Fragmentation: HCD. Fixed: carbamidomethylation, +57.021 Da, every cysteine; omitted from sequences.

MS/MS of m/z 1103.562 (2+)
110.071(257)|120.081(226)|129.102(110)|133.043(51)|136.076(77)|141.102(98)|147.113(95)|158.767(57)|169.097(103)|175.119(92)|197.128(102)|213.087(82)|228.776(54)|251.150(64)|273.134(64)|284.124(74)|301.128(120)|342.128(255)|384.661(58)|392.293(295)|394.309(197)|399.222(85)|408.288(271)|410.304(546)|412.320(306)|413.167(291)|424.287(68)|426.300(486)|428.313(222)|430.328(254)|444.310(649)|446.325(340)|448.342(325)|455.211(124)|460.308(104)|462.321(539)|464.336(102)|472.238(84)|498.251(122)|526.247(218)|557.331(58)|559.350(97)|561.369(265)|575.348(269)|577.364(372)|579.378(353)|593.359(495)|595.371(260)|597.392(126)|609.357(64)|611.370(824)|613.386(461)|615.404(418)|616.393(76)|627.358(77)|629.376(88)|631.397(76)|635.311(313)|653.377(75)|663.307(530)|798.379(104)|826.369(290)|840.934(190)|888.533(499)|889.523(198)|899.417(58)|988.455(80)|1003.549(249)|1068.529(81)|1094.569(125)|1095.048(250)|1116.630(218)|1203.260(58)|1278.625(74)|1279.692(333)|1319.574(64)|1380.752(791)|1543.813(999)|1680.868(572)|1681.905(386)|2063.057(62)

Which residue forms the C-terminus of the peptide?
It is valine (V).

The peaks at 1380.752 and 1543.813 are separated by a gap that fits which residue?
Observed 163.061, residue mass 163.063, matched to tyrosine (Y).

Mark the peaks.
888.533 y8, 1003.549 y9, 1116.630 y10, 1279.692 y11, 1380.752 y12, 1543.813 y13, 1680.868 y14, 840.934 y14^2, 169.097 b2, 284.124 b3, 413.167 b4, 526.247 b5, 663.307 b6, 826.369 b7, 141.102 a2, 498.251 a5, 635.311 a6, 798.379 a7, 1094.569 precursor-H2O^2, 1095.048 precursor-NH3^2, 342.128 int. PDE, 455.211 int. PDEL, 110.071 Imm-H, 120.081 Imm-F, 136.076 Imm-Y

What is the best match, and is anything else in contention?
APDELHYTYLDTFGRPVIV
Posterior probability: 99%

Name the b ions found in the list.
b2, b3, b4, b5, b6 and b7.

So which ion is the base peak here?
You are looking at y13 at m/z 1543.813, which corresponds to the last 13 residues (YTYLDTFGRPVIV), charge 1+.